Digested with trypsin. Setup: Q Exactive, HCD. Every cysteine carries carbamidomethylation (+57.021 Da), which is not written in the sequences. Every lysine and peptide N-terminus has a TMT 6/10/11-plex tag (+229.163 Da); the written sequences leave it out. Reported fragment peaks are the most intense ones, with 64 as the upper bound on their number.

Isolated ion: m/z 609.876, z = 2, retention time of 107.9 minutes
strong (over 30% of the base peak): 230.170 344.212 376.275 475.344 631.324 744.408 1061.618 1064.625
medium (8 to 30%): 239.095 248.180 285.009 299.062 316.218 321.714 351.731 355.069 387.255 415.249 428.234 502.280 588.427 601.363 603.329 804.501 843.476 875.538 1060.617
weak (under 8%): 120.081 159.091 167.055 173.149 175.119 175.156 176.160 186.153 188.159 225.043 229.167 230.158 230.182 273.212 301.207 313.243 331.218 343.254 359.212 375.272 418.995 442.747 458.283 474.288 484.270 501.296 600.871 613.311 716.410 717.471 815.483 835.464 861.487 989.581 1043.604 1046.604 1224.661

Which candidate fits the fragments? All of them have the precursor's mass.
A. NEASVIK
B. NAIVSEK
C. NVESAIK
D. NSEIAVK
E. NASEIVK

E. How many b and y ions does each candidate match? 6 for A, 6 for B, 4 for C, 6 for D and 12 for E.

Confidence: 99%
Identified fragments:
cleaved tag: 230.170
a1: 316.218
b1: 344.212
y1: 376.275
a2: 387.255
b2: 415.249
a3: 474.288
y2: 475.344
b3-H2O: 484.270
b3: 502.280
y3: 588.427
precursor-H2O^2+: 600.871
precursor-NH3^2+: 601.363
a4: 603.329
b4-H2O: 613.311
b4: 631.324
a5: 716.410
y4: 717.471
b5: 744.408
y5: 804.501
a6: 815.483
b6: 843.476
y6: 875.538